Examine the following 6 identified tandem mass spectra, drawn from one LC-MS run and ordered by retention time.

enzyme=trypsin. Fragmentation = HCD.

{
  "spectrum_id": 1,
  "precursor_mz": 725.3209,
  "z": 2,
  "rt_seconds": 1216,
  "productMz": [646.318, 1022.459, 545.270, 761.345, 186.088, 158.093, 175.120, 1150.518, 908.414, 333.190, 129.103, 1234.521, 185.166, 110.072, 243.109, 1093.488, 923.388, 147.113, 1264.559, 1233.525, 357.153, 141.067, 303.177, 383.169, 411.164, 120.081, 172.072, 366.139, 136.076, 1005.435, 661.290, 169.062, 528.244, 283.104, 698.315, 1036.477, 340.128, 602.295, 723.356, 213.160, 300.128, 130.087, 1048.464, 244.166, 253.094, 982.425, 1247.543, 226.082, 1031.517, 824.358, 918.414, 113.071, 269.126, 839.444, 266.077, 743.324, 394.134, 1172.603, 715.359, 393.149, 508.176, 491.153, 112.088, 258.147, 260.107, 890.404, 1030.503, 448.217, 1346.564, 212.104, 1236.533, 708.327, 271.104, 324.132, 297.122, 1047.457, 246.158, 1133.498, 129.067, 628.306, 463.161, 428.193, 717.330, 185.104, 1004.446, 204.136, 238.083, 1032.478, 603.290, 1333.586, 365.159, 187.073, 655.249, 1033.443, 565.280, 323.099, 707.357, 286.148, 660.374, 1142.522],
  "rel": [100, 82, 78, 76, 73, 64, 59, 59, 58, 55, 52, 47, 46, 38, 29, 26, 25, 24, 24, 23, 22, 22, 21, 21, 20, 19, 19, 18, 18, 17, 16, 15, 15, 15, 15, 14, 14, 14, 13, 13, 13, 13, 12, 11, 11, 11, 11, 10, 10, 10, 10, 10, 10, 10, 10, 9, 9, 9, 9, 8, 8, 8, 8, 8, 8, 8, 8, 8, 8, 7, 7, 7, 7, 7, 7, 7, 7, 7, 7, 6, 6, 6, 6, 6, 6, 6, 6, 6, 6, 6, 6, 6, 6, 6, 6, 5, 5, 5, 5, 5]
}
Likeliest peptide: NANGANFDTPDSAR (confident)
Modified residues: none; Precursor error: -0.5 ppm; Explained intensity: 56%; Residues whose order the peaks leave open: N1-A2
Fragment matches: 175.120 y1+ | 246.158 y2+ | 333.190 y3+ | 448.217 y4+ | 545.270 y5+ | 646.318 y6+ | 761.345 y7+ | 908.414 y8+ | 1022.459 y9+ | 1093.488 y10+ | 1150.518 y11+ | 1264.559 y12+ | 186.088 b2+ | 300.128 b3+ | 357.153 b4+ | 428.193 b5+ | 528.244 y5-NH3+ | 628.306 y6-H2O+ | 890.404 y8-H2O+ | 1004.446 y9-H2O+ | 1005.435 y9-NH3+ | 1133.498 y11-NH3+ | 1247.543 y12-NH3+ | 169.062 b2-NH3+ | 283.104 b3-NH3+ | 340.128 b4-NH3+ | 411.164 b5-NH3+ | 158.093 a2+ | 129.067 int GA | 172.072 int NG | 243.109 int ANG | 112.088 Imm-R-NH3 | 120.081 Imm-F

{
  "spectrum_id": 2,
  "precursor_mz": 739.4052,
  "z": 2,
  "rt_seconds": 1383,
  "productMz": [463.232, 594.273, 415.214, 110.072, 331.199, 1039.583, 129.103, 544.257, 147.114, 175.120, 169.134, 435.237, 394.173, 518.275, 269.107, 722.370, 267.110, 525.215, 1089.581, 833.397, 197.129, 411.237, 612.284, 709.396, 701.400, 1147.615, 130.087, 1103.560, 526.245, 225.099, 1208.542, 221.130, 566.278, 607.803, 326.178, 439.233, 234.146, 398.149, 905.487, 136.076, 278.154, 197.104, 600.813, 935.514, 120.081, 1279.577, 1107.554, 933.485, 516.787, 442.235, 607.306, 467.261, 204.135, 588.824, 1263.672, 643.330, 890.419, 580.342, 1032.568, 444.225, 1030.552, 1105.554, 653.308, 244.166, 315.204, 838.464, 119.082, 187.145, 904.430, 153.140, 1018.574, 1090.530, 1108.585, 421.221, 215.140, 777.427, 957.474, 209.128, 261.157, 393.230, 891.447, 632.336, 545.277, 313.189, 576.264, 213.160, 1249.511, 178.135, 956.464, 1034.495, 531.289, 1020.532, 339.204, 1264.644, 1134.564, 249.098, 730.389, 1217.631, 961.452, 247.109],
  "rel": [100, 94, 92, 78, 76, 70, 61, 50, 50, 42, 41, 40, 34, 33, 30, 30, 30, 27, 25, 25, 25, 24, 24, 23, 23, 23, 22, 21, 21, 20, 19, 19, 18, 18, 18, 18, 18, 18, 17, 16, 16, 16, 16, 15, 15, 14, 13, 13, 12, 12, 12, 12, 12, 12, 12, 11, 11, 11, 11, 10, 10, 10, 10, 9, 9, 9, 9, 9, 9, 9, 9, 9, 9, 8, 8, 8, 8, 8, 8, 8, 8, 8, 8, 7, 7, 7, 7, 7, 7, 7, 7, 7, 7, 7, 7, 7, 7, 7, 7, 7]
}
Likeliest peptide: ITSHPLQQLEPSK (confident)
Modified residues: none; Precursor error: +1.5 ppm; Explained intensity: 33%; Residues whose order the peaks leave open: I1-T2, P5-Q7
Fragment matches: 147.114 y1+ | 234.146 y2+ | 331.199 y3+ | 1039.583 y9+ | 588.824 y10++ | 1263.672 y11+ | 632.336 y11++ | 215.140 b2+ | 439.233 b4+ | 777.427 b7+ | 905.487 b8+ | 1018.574 b9+ | 1147.615 b10+ | 129.103 y1-H2O+ | 130.087 y1-NH3+ | 313.189 y3-H2O+ | 442.235 y4-H2O+ | 197.129 b2-H2O+ | 421.221 b4-H2O+ | 518.275 b5-H2O+ | 187.145 a2+ | 411.237 a4+ | 339.204 int PLQ | 435.237 int SHPL | 467.261 int PLQQ | 110.072 Imm-H

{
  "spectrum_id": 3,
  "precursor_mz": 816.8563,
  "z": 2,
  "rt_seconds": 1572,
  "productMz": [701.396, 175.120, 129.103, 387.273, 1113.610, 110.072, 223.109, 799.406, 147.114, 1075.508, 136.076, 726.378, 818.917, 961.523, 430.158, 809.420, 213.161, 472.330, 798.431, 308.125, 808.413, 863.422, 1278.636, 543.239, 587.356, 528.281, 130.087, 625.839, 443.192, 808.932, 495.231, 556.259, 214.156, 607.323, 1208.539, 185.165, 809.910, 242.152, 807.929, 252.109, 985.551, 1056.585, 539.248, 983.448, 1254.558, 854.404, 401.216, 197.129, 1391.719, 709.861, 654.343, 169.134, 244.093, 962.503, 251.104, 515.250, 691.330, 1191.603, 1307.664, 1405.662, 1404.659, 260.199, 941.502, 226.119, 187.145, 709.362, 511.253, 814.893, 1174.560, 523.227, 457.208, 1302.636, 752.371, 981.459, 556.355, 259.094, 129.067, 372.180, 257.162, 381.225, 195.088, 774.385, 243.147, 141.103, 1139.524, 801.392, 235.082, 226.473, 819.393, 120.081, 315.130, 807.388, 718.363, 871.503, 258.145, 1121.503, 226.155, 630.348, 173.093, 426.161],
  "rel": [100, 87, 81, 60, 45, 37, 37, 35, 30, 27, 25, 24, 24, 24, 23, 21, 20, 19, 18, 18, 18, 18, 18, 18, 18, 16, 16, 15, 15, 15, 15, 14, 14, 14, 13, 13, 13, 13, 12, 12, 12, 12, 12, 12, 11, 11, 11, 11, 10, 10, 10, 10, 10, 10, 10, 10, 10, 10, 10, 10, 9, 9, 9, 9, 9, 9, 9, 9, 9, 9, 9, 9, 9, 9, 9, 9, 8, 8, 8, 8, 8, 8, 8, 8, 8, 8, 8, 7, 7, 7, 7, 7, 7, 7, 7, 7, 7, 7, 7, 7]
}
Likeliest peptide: SYGADGVEYSEQAEK (fairly confident)
Modified residues: none; Precursor error: +1.8 ppm; Explained intensity: 17%; Residues whose order the peaks leave open: S1-Y2, G6-V7, S10-E14
Fragment matches: 147.114 y1+ | 691.330 y6+ | 854.404 y7+ | 983.448 y8+ | 1139.524 y10+ | 1254.558 y11+ | 251.104 b2+ | 308.125 b3+ | 129.103 y1-H2O+ | 130.087 y1-NH3+ | 258.145 y2-H2O+ | 223.109 a2+ | 136.076 Imm-Y

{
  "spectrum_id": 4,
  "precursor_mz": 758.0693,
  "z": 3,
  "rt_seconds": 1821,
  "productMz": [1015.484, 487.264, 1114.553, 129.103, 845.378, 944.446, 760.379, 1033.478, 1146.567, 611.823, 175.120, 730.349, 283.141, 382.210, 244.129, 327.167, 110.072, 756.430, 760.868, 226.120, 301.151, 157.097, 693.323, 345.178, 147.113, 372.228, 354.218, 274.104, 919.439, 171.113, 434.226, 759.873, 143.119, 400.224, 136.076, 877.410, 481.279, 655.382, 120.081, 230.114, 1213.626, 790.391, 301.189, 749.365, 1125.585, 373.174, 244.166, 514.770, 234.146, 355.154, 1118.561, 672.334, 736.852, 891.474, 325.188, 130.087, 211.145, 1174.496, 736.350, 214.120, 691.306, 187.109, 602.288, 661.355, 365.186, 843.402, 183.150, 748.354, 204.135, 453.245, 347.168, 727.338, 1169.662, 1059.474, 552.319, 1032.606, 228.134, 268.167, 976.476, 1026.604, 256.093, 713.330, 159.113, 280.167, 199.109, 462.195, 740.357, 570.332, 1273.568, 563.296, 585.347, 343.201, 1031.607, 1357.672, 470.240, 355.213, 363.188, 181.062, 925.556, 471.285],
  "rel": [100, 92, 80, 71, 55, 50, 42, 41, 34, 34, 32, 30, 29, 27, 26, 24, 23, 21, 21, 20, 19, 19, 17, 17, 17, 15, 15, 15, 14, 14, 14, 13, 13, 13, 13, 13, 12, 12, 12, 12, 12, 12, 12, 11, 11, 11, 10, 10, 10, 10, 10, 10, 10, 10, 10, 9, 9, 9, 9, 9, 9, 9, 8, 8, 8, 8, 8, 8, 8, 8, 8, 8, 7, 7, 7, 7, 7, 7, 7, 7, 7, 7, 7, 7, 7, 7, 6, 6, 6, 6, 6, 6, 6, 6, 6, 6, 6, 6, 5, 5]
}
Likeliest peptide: KSQDFAAEVAAQTAAKPVASPGK (fairly confident)
Modified residues: none; Precursor error: +0.1 ppm; Explained intensity: 17%; Residues whose order the peaks leave open: K1-D4, F5-A7, A14-K16, P17-S20
Fragment matches: 147.113 y1+ | 204.135 y2+ | 301.189 y3+ | 655.382 y7+ | 925.556 y10+ | 1026.604 y11+ | 230.114 b4++ | 748.354 b7+ | 877.410 b8+ | 976.476 b9+ | 1118.561 b11+ | 129.103 y1-H2O+ | 130.087 y1-NH3+ | 187.109 y2-NH3+ | 199.109 b2-NH3+ | 327.167 b3-NH3+ | 730.349 b7-H2O+ | 736.852 b15-NH3++ | 120.081 Imm-F
Probably mixed in: GVGSVVAVDQDPNTR [z=2] - 157.097 b2+ | 175.120 y1+ | 214.120 b3+ | 301.151 b4+ | 400.224 b5+ | 487.264 y4+ | 570.332 b7+ | 602.288 y5+ | 845.378 y7+ | 944.446 y8+ | 1015.484 y9+ | 1114.553 y10+ | 1213.626 y11+ | 1357.672 y13+

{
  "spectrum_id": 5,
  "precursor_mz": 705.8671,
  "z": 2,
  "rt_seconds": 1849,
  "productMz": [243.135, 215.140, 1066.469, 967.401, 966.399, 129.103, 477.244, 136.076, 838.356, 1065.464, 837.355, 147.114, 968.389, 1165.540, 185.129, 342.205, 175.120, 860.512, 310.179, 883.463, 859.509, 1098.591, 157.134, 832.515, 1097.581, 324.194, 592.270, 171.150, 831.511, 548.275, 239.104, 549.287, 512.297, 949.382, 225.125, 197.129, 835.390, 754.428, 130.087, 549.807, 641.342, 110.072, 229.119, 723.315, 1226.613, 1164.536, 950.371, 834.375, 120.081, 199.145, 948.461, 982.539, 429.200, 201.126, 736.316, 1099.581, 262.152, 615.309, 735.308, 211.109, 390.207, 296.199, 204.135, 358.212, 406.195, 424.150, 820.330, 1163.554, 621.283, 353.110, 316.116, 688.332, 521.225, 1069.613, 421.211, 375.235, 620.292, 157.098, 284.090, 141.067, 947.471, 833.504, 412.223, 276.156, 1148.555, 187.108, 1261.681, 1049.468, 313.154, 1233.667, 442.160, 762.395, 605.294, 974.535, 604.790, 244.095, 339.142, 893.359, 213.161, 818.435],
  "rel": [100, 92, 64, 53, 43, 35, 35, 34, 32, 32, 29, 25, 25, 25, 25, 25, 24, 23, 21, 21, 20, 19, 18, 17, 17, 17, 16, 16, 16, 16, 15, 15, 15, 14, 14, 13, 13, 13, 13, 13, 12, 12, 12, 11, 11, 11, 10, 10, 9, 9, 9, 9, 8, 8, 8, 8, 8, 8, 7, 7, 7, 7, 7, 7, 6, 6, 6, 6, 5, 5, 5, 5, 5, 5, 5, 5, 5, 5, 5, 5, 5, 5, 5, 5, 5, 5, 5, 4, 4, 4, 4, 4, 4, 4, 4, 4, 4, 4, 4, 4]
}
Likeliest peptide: LAEDVELEHISR (fairly confident)
Modified residues: none; Precursor error: +3.3 ppm; Explained intensity: 17%; Residues whose order the peaks leave open: L1-A2
Fragment matches: 175.120 y1+ | 262.152 y2+ | 375.235 y3+ | 512.297 y4+ | 641.342 y5+ | 754.428 y6+ | 883.463 y7+ | 982.539 y8+ | 1097.581 y9+ | 549.287 y9++ | 1226.613 y10+ | 185.129 b2+ | 429.200 b4+ | 358.212 y3-NH3+ | 605.294 y10-NH3++ | 157.134 a2+ | 110.072 Imm-H | 1098.591 y9+ isotope

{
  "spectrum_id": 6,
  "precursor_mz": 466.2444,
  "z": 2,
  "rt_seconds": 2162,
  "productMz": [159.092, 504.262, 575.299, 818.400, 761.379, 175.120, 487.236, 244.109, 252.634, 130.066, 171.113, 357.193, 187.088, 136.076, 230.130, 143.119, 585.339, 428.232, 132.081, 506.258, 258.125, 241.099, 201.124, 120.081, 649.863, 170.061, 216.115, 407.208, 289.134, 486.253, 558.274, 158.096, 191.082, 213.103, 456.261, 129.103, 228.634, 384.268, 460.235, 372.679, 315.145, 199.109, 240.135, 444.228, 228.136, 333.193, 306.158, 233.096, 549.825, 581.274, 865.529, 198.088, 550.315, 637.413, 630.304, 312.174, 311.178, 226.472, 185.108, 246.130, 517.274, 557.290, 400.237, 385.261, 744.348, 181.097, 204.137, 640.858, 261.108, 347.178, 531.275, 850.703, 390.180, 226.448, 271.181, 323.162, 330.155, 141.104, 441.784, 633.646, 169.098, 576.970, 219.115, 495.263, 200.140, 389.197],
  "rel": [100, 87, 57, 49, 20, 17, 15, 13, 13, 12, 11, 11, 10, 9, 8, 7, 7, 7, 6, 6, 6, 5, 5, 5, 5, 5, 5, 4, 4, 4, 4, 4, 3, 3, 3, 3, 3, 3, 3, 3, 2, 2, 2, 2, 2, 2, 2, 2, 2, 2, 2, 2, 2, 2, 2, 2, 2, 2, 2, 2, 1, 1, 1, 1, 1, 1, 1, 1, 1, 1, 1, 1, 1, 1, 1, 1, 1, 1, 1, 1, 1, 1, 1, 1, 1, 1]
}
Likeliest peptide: LGWAPTMR (confident)
Modified residues: none; Precursor error: -0.3 ppm; Explained intensity: 76%; Residues whose order the peaks leave open: none
Fragment matches: 175.120 y1+ | 306.158 y2+ | 407.208 y3+ | 504.262 y4+ | 252.634 y4++ | 575.299 y5+ | 761.379 y6+ | 818.400 y7+ | 171.113 b2+ | 357.193 b3+ | 428.232 b4+ | 289.134 y2-NH3+ | 389.197 y3-H2O+ | 390.180 y3-NH3+ | 486.253 y4-H2O+ | 487.236 y4-NH3+ | 557.290 y5-H2O+ | 558.274 y5-NH3+ | 744.348 y6-NH3+ | 372.679 y6-NH3++ | 143.119 a2+ | 400.237 a4+ | 141.104 int AP-CO | 169.098 int AP | 181.097 int PT-H2O | 199.109 int PT | 216.115 int GW-CO | 230.130 int WA-CO | 233.096 int TM | 244.109 int GW | 258.125 int WA | 315.145 int GWA | 159.092 Imm-W